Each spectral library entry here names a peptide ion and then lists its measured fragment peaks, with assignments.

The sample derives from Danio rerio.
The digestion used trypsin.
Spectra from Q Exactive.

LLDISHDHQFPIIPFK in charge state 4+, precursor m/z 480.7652
ion at 136.075, 2
ion at 141.102, 1
ion at 147.112, 23 <y1>
ion at 159.091, 3
ion at 166.086, 6
ion at 169.097, 2
ion at 175.119, 2
ion at 183.113, 5 <int. IS-H2O>
ion at 183.149, 24 <int. PI-CO>
ion at 185.164, 3
ion at 196.120, 3 <y3 2+>
ion at 199.180, 41 <a2>
ion at 201.123, 25 <int. IS>
ion at 211.144, 20 <int. PI>
ion at 217.133, 37 <int. FP-CO>
ion at 225.097, 4 <int. SH>
ion at 227.175, 12 <b2>
ion at 229.118, 9 <int. LD>
ion at 229.154, 20
ion at 230.126, 3
ion at 231.113, 3
ion at 244.091, 5
ion at 245.128, 23 <int. FP>
ion at 248.139, 3
ion at 253.092, 4 <int. HD>
ion at 263.137, 6
ion at 266.124, 3 <int. HQ>
ion at 276.167, 12
ion at 294.147, 1
ion at 294.180, 36 <y2>
ion at 298.139, 3
ion at 324.226, 6 <int. PII>
ion at 340.123, 4 <int. SHD>
ion at 342.202, 12 <b3>
ion at 357.730, 9 <y6 2+>
ion at 359.666, 2
ion at 361.663, 7
ion at 373.223, 5 <y3-H2O>
ion at 381.150, 3 <int. DHQ>
ion at 390.156, 1
ion at 391.233, 100 <y3>
ion at 393.871, 2
ion at 403.182, 2
ion at 417.178, 11
ion at 418.204, 4
ion at 449.188, 3
ion at 452.235, 2
ion at 453.211, 2 <int. DISH>
ion at 459.724, 2
ion at 466.235, 1 <b8 2+>
ion at 473.723, 9
ion at 474.749, 7
ion at 476.714, 5
ion at 477.181, 2 <int. SHDH>
ion at 490.714, 6
ion at 494.208, 4
ion at 503.293, 4
ion at 504.322, 20 <y4>
ion at 516.266, 4
ion at 518.210, 3 <int. HDHQ>
ion at 524.748, 2
ion at 530.263, 19 <b9 2+>
ion at 533.260, 4
ion at 539.238, 4
ion at 547.255, 6
ion at 568.237, 6
ion at 589.799, 6
ion at 595.288, 1 <b10-NH3 2+>
ion at 595.782, 5
ion at 603.798, 9 <b10 2+>
ion at 604.297, 11 <b10 2+ isotope>
ion at 605.235, 7
ion at 616.378, 4
ion at 617.394, 4
ion at 652.324, 3 <b11 2+>
ion at 652.823, 3 <b11 2+ isotope>
ion at 677.300, 5
ion at 681.332, 4
ion at 705.293, 10
ion at 714.453, 17 <y6>
ion at 718.320, 3
ion at 722.315, 6
ion at 724.312, 3
ion at 752.309, 4
ion at 794.402, 4 <b7>
ion at 818.374, 5
ion at 833.351, 13
ion at 865.399, 1
ion at 903.458, 2
ion at 931.461, 10 <b8>
ion at 946.432, 3
ion at 952.428, 2
ion at 962.435, 1
ion at 980.419, 6
ion at 1059.507, 5
ion at 1075.525, 4
ion at 1093.511, 3
ion at 1190.566, 3
ion at 1206.585, 4 <b10>
ion at 1207.585, 5 <b10 isotope>
Conf.: firm, 99%

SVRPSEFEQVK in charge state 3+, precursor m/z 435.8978
ion at 101.071, 18 <imm. Q>
ion at 102.055, 34 <imm. E>
ion at 110.071, 12
ion at 112.087, 5 <imm. R-NH3>
ion at 114.092, 5
ion at 115.087, 5
ion at 120.081, 100 <imm. F>
ion at 127.087, 3
ion at 129.065, 8
ion at 129.102, 42 <y1-H2O>
ion at 130.050, 8
ion at 130.065, 10
ion at 130.086, 23 <y1-NH3>
ion at 132.102, 5
ion at 136.076, 28
ion at 141.102, 17
ion at 143.118, 30
ion at 147.076, 3
ion at 147.113, 38 <y1>
ion at 155.118, 15
ion at 156.077, 4
ion at 157.060, 4
ion at 157.108, 5
ion at 157.133, 20
ion at 158.092, 4
ion at 159.091, 6
ion at 159.113, 50 <a2>
ion at 169.097, 16 <b2-H2O>
ion at 169.133, 4
ion at 171.113, 4
ion at 173.128, 5
ion at 175.119, 21
ion at 183.113, 21
ion at 185.128, 4
ion at 185.164, 12
ion at 187.108, 10 <b2>
ion at 187.144, 4
ion at 197.128, 4
ion at 200.139, 85
ion at 201.123, 32
ion at 208.624, 4
ion at 211.107, 8
ion at 213.159, 4
ion at 215.139, 5
ion at 226.155, 5
ion at 228.134, 41
ion at 233.165, 12
ion at 240.098, 5
ion at 244.165, 15
ion at 246.181, 17 <y2>
ion at 249.123, 10
ion at 258.108, 5
ion at 268.165, 14
ion at 270.163, 22
ion at 272.159, 24
ion at 300.117, 3
ion at 302.098, 4
ion at 304.160, 9
ion at 310.176, 7
ion at 311.209, 3
ion at 329.181, 4
ion at 339.202, 9
ion at 343.208, 13 <b3>
ion at 345.225, 3
ion at 356.227, 4 <y3-H2O>
ion at 357.212, 7 <y3-NH3>
ion at 371.230, 8
ion at 374.239, 5 <y3>
ion at 378.129, 5
ion at 381.213, 4
ion at 386.228, 4
ion at 405.174, 7 <int. FEQ>
ion at 442.260, 6
ion at 461.262, 5
ion at 470.235, 5 <int. RPSE>
ion at 485.270, 8 <y4-H2O>
ion at 499.295, 6 <a5>
ion at 503.282, 13 <y4>
ion at 509.285, 7 <b5-H2O>
ion at 515.322, 4
ion at 527.295, 9 <b5>
ion at 530.256, 36
ion at 539.317, 33
ion at 560.298, 6 <y9 2+>
ion at 563.302, 5
ion at 572.295, 8
ion at 595.310, 7
ion at 611.265, 7
ion at 628.338, 12 <a6>
ion at 643.333, 12
ion at 650.349, 9 <y5>
ion at 656.335, 16 <b6>
ion at 662.369, 5
ion at 686.367, 7
ion at 699.413, 7
ion at 746.341, 4
ion at 757.381, 7
ion at 758.331, 11
ion at 874.406, 5
ion at 973.468, 4
Conf.: firm, 99%